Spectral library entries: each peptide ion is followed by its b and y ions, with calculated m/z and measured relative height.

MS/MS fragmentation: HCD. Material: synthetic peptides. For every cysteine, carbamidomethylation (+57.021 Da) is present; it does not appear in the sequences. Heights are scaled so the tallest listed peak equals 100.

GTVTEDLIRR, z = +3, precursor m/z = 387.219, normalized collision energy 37
#1 159.076 28 [b2]
#2 166.114 1 [y2++]
#3 175.119 100 [y1]
#4 222.656 4 [y3++]
#5 279.198 100 [y4++]
#6 331.220 6 [y2]
#7 336.711 33 [y5++]
#8 401.233 27 [y6++]
#9 444.304 7 [y3]
#10 451.756 91 [y7++]
#11 501.291 31 [y8++]
#12 557.388 7 [y4]
#13 672.415 8 [y5]
#14 801.458 4 [y6]
#15 902.505 2 [y7]

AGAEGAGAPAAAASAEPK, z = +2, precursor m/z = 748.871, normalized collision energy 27
#1 129.066 4 [b2]
#2 200.103 13 [b3]
#3 244.166 13 [y2]
#4 329.146 14 [b4]
#5 373.208 2 [y3]
#6 386.167 14 [b5]
#7 444.245 2 [y4]
#8 456.743 7 [y10++]
#9 457.204 16 [b6]
#10 514.226 10 [b7]
#11 531.277 5 [y5]
#12 585.263 27 [b8]
#13 602.314 5 [y6]
#14 649.323 2 [y15++]
#15 673.352 5 [y7]
#16 744.389 4 [y8]
#17 815.426 2 [y9]
#18 912.479 100 [y10]
#19 983.516 11 [y11]
#20 1040.537 39 [y12]
#21 1111.574 9 [y13]
#22 1168.596 17 [y14]
#23 1253.576 1 [b16]

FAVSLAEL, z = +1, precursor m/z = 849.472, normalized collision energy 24
#1 132.102 3 [y1]
#2 219.113 4 [b2]
#3 261.145 2 [y2]
#4 318.181 8 [b3]
#5 332.182 4 [y3]
#6 405.213 10 [b4]
#7 445.266 11 [y4]
#8 518.297 41 [b5]
#9 532.298 27 [y5]
#10 589.334 76 [b6]
#11 631.366 11 [y6]
#12 718.377 100 [b7]

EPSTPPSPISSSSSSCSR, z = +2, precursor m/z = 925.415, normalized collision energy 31
#1 415.182 3 [b4]
#2 577.759 3 [y11++]
#3 621.275 1 [y12++]
#4 669.801 3 [y13++]
#5 683.278 2 [y6]
#6 718.328 100 [y14++]
#7 768.852 3 [y15++]
#8 770.310 2 [y7]
#9 857.342 4 [y8]
#10 944.374 7 [y9]
#11 1154.511 18 [y11]
#12 1241.543 3 [y12]
#13 1338.595 10 [y13]
#14 1435.648 17 [y14]

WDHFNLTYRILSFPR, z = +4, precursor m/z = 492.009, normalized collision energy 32
#1 175.119 10 [y1]
#2 272.172 22 [y2]
#3 350.646 3 [b5++]
#4 419.240 7 [y3]
#5 439.172 7 [b3]
#6 444.774 4 [y7++]
#7 506.272 18 [y4]
#8 526.306 59 [y8++]
#9 555.307 10 [y13+++]
#10 576.830 100 [y9++]
#11 586.241 4 [b4]
#12 593.649 17 [y14+++]
#13 617.294 3 [b9++]
#14 619.356 7 [y5]
#15 633.372 36 [y10++]
#16 690.393 31 [y11++]
#17 700.284 8 [b5]
#18 732.440 5 [y6]
#19 763.928 31 [y12++]
#20 813.368 2 [b6]

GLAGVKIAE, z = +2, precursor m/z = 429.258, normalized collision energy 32
#1 148.060 37 [y1]
#2 171.113 100 [b2]
#3 219.098 15 [y2]
#4 242.150 11 [b3]
#5 299.171 11 [b4]
#6 332.182 4 [y3]
#7 460.277 42 [y4]
#8 526.335 4 [b6]
#9 559.345 13 [y5]
#10 616.366 39 [y6]
#11 639.419 10 [b7]
#12 687.404 55 [y7]
#13 710.456 4 [b8]